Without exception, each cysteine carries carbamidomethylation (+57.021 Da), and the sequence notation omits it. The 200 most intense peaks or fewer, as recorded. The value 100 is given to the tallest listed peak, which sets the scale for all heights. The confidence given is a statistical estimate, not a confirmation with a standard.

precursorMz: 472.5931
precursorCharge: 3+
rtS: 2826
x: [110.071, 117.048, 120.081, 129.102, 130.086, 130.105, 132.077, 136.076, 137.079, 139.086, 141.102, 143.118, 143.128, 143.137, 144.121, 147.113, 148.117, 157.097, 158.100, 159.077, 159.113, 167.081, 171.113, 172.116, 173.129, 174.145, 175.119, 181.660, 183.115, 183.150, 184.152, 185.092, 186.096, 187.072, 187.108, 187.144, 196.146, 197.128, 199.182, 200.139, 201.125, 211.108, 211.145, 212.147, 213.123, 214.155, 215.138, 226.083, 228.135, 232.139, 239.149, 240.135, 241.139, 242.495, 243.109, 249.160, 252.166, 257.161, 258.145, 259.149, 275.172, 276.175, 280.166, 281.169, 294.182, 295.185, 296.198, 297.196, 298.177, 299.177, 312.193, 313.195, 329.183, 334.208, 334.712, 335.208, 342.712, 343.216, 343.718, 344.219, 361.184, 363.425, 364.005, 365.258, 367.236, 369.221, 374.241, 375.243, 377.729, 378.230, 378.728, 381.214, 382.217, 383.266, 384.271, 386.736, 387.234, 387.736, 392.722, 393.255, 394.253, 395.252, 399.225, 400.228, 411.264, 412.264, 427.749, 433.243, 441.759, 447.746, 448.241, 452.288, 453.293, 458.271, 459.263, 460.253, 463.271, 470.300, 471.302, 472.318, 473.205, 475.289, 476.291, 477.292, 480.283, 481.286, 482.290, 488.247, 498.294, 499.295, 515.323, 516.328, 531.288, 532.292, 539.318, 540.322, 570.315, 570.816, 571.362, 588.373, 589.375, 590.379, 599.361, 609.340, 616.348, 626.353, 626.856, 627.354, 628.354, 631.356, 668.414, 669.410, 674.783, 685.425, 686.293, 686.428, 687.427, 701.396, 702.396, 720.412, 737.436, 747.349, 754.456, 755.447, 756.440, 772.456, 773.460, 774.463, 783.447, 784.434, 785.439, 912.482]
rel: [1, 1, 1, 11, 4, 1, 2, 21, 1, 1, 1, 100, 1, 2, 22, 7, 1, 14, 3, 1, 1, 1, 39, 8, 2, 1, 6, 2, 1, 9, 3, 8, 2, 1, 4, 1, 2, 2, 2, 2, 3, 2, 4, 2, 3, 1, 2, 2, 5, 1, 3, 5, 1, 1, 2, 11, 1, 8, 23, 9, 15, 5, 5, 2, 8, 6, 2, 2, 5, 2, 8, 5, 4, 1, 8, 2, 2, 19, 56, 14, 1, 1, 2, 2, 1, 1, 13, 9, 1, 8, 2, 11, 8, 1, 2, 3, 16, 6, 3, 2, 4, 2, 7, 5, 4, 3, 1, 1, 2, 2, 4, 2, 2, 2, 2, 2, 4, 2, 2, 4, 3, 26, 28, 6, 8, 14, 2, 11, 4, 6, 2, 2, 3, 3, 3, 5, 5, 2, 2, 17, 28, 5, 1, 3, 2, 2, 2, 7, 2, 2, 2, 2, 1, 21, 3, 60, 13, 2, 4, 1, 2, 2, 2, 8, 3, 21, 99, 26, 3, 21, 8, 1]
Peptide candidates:
1) YLLNQPAKPTDR (good, 90%)
PTMs: none
Molecular formula: C63H102N18O19
Precursor mass error: +0.4 ppm
Explained intensity: 8%
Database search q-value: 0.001
Residues whose order the peaks leave open: L3-N4, P6-A7, P9-D11
Matched peaks:
136.076 → imm. Y
137.079 → imm. Y iso1
175.119 → y1
249.160 → a2
392.722 → y7++
447.746 → y8-H2O++
448.241 → y8-NH3++
488.247 → y4
570.315 → y10++
570.816 → y10++ iso1
616.348 → y5
626.856 → y11++
784.434 → y7
785.439 → y7 iso1
912.482 → y8
Probable second peptide in the scan: AVSPLTVQK/2 at m/z 471.78, with y1 147.113, b2 171.113, b3 258.145, y2 275.172, y3 374.241, y4 475.289, y5 588.373, y6 685.425, y7 772.456

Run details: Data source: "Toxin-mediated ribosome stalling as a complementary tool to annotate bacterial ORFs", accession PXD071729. Organism: Mycobacterium tuberculosis H37Rv. Digestion protease: trypsin. Data were collected on Orbitrap Eclipse.